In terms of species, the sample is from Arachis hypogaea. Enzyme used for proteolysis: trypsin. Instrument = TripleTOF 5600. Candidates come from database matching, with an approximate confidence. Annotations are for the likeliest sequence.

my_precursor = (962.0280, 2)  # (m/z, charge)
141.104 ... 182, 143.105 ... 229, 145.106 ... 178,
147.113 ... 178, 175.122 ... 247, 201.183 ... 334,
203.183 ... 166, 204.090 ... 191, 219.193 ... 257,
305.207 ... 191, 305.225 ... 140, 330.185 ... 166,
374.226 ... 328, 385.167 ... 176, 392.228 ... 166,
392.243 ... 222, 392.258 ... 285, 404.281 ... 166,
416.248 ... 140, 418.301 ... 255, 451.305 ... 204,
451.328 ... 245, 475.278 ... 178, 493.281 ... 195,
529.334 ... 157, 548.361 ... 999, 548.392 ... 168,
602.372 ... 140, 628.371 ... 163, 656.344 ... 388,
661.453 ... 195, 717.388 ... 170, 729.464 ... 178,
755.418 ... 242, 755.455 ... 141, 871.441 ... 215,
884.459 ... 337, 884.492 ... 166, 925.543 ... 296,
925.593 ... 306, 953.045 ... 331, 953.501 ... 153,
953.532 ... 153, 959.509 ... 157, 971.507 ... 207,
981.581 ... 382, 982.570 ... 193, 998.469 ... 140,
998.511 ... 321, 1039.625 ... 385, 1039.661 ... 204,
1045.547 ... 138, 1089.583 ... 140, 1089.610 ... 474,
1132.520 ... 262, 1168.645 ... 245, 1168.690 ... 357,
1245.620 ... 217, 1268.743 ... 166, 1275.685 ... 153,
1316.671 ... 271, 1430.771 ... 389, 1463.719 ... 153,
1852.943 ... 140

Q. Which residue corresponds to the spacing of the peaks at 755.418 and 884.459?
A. Gap: 129.041 | Match: glutamate (E) | Residue mass: 129.043

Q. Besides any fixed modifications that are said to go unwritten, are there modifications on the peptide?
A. Yes. Mods: an iTRAQ 8-plex tag on the N-terminus.

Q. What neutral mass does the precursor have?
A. 1922.041 Da, obtained as 2 × (m/z − 1.00728).

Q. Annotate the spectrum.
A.
mz,ion
175.122,y1
392.243,b1
475.278,b2-H2O
628.371,a3
656.344,b3
729.464,y7
755.418,b4
884.459,b5
925.593,y9
953.045,p-H2O(2+)
953.532,p-NH3(2+)
998.511,b6
1039.625,y10
1168.690,y11

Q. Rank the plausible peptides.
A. [iTRAQ8plex]-STYVENPVSLLGALR, probability 0.99

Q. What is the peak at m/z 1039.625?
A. The peak at m/z 1039.625 belongs to y10, i.e. the last 10 residues (NPVSLLGALR), charge 1+.

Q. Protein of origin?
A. ATP-dependent DNA helicase 2 subunit KU80 (Ahy_A02g006247, A0A445E9Q4), residues 203 to 217; it is shared, with other genes numbering 1.

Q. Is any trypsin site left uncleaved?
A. Count: 0.

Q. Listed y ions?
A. y1, y7, y9, y10 and y11.